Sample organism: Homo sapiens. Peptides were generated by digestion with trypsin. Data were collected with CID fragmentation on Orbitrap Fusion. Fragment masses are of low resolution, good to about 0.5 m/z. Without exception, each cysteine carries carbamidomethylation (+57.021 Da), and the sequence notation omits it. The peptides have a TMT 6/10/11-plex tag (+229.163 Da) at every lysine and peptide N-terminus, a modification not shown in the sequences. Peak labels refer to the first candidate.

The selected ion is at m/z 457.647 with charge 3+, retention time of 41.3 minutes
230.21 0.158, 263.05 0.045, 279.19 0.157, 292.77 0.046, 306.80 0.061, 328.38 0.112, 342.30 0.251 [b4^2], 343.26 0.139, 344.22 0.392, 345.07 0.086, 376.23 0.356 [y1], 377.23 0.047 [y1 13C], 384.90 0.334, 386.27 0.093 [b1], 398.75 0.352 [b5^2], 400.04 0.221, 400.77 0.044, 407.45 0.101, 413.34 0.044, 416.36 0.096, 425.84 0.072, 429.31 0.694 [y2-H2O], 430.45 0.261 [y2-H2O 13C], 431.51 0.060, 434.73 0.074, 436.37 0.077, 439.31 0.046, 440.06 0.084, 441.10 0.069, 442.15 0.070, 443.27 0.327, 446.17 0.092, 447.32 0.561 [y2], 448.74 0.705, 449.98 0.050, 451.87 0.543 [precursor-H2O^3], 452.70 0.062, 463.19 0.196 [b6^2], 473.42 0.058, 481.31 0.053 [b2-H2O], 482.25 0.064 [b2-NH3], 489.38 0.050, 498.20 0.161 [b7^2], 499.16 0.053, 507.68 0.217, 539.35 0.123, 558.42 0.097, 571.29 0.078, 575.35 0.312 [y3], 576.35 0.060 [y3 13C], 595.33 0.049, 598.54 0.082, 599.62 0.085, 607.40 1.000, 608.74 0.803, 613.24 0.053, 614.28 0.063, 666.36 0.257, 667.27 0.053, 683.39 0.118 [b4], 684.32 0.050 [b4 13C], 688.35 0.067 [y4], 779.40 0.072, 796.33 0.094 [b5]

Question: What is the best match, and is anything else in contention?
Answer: RLLAIQAK
Probability: 0.99
Next best: n/a

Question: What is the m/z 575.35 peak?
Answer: What appears at m/z 575.35 is y3, namely the last 3 residues (QAK), charge 1+.

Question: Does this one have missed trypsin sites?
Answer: Uncut after R1; total 1.

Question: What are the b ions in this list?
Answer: b1, b4, b5, b6 and b7.

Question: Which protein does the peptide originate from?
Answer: Tyrosine-protein kinase BAZ1B (BAZ1B, Q9UIG0), residues 846 to 853.